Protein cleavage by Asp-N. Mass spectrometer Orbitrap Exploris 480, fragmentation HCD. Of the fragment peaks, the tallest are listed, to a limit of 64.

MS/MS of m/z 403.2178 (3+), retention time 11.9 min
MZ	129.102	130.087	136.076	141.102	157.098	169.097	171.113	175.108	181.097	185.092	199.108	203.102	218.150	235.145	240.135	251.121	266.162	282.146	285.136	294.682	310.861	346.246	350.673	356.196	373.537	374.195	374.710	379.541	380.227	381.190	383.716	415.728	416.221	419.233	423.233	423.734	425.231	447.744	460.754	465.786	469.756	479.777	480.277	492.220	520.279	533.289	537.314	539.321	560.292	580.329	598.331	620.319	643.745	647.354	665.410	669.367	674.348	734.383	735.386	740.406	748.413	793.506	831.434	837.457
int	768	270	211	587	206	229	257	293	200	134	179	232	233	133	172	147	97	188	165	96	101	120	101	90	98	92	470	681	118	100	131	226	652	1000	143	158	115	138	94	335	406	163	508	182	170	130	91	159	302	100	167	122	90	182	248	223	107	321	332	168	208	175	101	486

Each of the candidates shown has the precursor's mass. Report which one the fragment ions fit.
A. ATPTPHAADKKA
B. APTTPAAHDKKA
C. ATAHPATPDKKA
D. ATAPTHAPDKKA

(B)
Ion matches (b and y): 7 for A, 11 for B, 4 for C and 4 for D.

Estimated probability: 0.99
Assignments: y8++ 419.233; y11+++ 379.541; a2 141.102; y8 837.457; y9++ 469.756; y11-NH3++ 560.292; y2 218.150; b2 169.097; y6 669.367; PAAHD internal 492.220; PAA internal 240.135; y10++ 520.279; y7 740.406; y5 598.331; PAAHDK internal 620.319; y3 346.246; HDK internal 381.190; y9-H2O++ 460.754; b8++ 374.195